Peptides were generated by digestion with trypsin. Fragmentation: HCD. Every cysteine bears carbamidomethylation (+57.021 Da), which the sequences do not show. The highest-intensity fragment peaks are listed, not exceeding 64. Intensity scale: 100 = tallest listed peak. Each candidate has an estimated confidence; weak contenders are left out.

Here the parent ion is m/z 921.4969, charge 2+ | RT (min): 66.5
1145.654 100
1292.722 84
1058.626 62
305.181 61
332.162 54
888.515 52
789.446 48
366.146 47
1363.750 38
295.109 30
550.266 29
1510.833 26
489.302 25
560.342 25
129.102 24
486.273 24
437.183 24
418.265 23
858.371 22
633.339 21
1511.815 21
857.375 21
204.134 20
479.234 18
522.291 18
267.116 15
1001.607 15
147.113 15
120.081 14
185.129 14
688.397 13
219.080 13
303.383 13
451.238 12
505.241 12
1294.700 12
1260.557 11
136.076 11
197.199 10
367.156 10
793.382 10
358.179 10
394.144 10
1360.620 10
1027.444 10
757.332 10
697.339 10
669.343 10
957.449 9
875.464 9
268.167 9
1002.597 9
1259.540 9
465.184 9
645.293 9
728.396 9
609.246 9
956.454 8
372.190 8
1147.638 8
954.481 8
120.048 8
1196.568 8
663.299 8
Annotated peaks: [(147.113, "y1 +K"), (204.134, "y2 +G"), (305.181, "y3 +T"), (418.265, "y4 +I"), (489.302, "y5 +A"), (560.342, "y6 +A"), (688.397, "y7 +Q"), (789.446, "y8 +T"), (888.515, "y9 +V"), (1001.607, "y10 +I"), (1058.626, "y11 +G"), (1145.654, "y12 +S"), (1292.722, "y13 +F"), (1363.750, "y14 +A"), (1510.833, "y15 +F"), (185.129, "b2 +LA"), (332.162, "b3 +M(+15.99)"), (479.234, "b4 +F"), (550.266, "b5 +A"), (697.339, "b6 +F"), (954.481, "b9 +SGI"), (129.102, "y1-H2O"), (268.167, "b3-CH4SO"), (486.273, "b5-CH4SO"), (633.339, "b6-CH4SO"), (451.238, "a4"), (669.343, "a6"), (219.080, "AM(+15.99) internal"), (267.116, "M(+15.99)F-CO internal"), (295.109, "M(+15.99)F internal"), (366.146, "AM(+15.99)F internal"), (372.190, "TQAA internal"), (437.183, "AM(+15.99)FA internal"), (120.081, "immonium F")]
Putative peptide: LAM(+15.99)FAFSGIVTQAAITGK - 99%
PTMs: oxidation on M3; Share of listed intensity explained: 75%; Neutral mass: 1840.979 Da; Order not shown by the fragments: L1-A2